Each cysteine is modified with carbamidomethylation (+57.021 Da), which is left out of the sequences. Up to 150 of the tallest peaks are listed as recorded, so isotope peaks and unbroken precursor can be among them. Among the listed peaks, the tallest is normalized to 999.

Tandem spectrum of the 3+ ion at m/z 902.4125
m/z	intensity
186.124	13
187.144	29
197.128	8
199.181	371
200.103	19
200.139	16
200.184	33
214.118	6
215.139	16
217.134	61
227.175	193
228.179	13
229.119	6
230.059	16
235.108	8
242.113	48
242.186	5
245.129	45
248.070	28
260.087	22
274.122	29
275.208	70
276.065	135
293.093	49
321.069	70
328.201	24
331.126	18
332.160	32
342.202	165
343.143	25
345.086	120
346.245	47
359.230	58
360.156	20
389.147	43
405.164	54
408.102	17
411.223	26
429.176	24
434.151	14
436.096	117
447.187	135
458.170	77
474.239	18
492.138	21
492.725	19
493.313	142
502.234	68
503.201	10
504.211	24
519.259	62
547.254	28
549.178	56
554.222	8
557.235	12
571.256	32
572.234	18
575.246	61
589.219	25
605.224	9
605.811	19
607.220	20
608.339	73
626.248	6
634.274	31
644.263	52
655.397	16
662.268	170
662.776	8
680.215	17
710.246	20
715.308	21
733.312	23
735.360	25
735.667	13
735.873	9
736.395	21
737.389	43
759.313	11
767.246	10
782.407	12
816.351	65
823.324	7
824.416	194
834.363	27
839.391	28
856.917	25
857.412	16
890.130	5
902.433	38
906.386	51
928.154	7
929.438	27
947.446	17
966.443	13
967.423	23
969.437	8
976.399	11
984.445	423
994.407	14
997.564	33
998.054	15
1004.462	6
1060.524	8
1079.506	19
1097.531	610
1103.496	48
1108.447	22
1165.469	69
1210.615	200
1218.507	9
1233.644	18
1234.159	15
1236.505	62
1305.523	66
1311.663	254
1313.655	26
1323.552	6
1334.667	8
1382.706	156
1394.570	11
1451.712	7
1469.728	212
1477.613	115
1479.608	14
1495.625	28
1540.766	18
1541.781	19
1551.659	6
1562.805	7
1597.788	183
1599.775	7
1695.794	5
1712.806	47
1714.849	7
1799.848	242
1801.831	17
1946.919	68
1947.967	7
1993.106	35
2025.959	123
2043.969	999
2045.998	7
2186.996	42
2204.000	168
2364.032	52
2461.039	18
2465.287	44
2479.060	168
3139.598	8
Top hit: LLDCCPFSDGASATILCSEDFAKK
P(correct): 0.99
Not ruled out: -
Formula: C115H181N29O40S3
Theoretical neutral mass: 2704.2183 Da
Error: -1.0 ppm
Intensity explained: 80%
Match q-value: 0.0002
Protein match: Acetoacetyl-CoA thiolase (NVIE_020330, A0A060HM92)
Position in protein: 204-227
Precursor neutral mass: 2704.216 Da
Assigned peaks:
| m/z | ion |
|---|---|
| 187.144 | internal TI-28 |
| 197.128 | internal TI-18 |
| 199.181 | a2 |
| 200.139 | internal AK |
| 200.184 | a2 isotope |
| 215.139 | internal TI |
| 217.134 | internal PF-28 |
| 227.175 | b2 |
| 228.179 | b2 isotope |
| 229.119 | internal LD |
| 230.059 | internal CS-18 |
| 235.108 | internal FS |
| 245.129 | internal PF |
| 248.070 | internal CS |
| 260.087 | internal SDG |
| 274.122 | internal LC |
| 275.208 | y2 |
| 276.065 | internal DC |
| 321.069 | internal CC |
| 331.126 | internal SDGA |
| 332.160 | internal PFS |
| 342.202 | b3 |
| 346.245 | y3 |
| 389.147 | internal LDC |
| 436.096 | internal DCC |
| 447.187 | internal PFSD |
| 474.239 | a4 |
| 492.138 | internal CSED |
| 492.725 | y8^2 |
| 493.313 | y4 |
| 502.234 | b4 |
| 504.211 | internal PFSDG |
| 549.178 | internal LDCC |
| 575.246 | internal PFSDGA |
| 605.811 | y10^2 |
| 608.339 | y5 |
| 634.274 | a5 |
| 662.268 | b5 |
| 737.389 | y6 |
| 759.313 | b6 |
| 824.416 | y7 |
| 856.917 | y16^2 |
| 857.412 | y16^2 isotope |
| 906.386 | b7 |
| 966.443 | y8-18 |
| 967.423 | y8-17 |
| 984.445 | y8 |
| 1097.531 | y9 |
| 1108.447 | b9 |
| 1165.469 | b10 |
| 1210.615 | y10 |
| 1236.505 | b11 |
| 1305.523 | b12-18 |
| 1311.663 | y11 |
| 1382.706 | y12 |
| 1394.570 | b13 |
| 1451.712 | y13-18 |
| 1469.728 | y13 |
| 1477.613 | b14-18 |
| 1495.625 | b14 |
| 1540.766 | y14 |
| 1541.781 | y14 isotope |
| 1597.788 | y15 |
| 1695.794 | y16-17 |
| 1712.806 | y16 |
| 1799.848 | y17 |
| 1946.919 | y18 |
| 2025.959 | y19-18 |
| 2043.969 | y19 |
| 2204.000 | y20 |
| 2364.032 | y21 |
| 2461.039 | y22-18 |
| 2479.060 | y22 |

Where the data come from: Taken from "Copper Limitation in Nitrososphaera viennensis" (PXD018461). Material from Nitrososphaera viennensis EN76 was analysed. Sample details: strain: EN76; material: cells; treatment: copper limitation (TETA chelator); time: 13 days; extract: TRIzol protein extract. Digestion of the proteins employed trypsin. Spectra from Q Exactive Plus. Fragment peaks have been charge-reduced to 1+ wherever their charge could be determined.